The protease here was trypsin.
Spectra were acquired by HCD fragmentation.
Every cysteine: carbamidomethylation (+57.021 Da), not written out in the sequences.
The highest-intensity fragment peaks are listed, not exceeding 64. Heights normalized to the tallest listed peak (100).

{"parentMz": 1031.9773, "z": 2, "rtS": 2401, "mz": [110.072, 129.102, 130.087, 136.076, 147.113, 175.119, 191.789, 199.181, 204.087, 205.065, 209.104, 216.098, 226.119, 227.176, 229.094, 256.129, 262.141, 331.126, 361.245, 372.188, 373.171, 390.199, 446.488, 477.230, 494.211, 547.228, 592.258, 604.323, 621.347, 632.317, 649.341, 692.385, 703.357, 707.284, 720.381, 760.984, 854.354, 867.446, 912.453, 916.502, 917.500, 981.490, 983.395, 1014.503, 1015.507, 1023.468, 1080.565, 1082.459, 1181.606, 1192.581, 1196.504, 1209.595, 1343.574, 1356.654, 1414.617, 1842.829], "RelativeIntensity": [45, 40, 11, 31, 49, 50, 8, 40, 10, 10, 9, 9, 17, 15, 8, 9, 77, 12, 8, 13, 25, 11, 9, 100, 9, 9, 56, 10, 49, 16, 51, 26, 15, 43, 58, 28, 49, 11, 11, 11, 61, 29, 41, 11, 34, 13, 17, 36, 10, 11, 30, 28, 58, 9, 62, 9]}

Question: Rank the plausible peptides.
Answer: ILNNGHAFNVEFDDSQDK [almost certain]

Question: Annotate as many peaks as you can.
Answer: y4 = 477.230, y2 = 262.141, y12 = 1414.617, y11 = 1343.574, b7 = 720.381, y5 = 592.258, b6 = 649.341, y7 = 854.354, y1 = 147.113, a6 = 621.347, Imm-H = 110.072, y6 = 707.284, y8 = 983.395, a2 = 199.181, y1-H2O = 129.102, y9 = 1082.459, y10 = 1196.504, b9 = 981.490, b11 = 1209.595, a7 = 692.385, y3-NH3 = 373.171, b10 = 1080.565, b6-NH3 = 632.317, b7-NH3 = 703.357, b2 = 227.176, precursor-NH3²⁺ = 1023.468, y3-H2O = 372.188, internal DSQ = 331.126, b8 = 867.446, y3 = 390.199, y1-NH3 = 130.087, b11-NH3 = 1192.581, a11 = 1181.606, internal SQ = 216.098, b12 = 1356.654, internal HA = 209.104, internal NN = 229.094

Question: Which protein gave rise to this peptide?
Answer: Carbonic anhydrase 2 (CA2, P00918, Homo sapiens), residues 59 to 76.

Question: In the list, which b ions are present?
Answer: b2, b6, b7, b8, b9, b10, b11 and b12.

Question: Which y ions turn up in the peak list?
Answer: y1, y2, y3, y4, y5, y6, y7, y8, y9, y10, y11 and y12.

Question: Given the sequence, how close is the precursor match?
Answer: The theoretical m/z is 1031.9769, which gives an error of +0.4 ppm.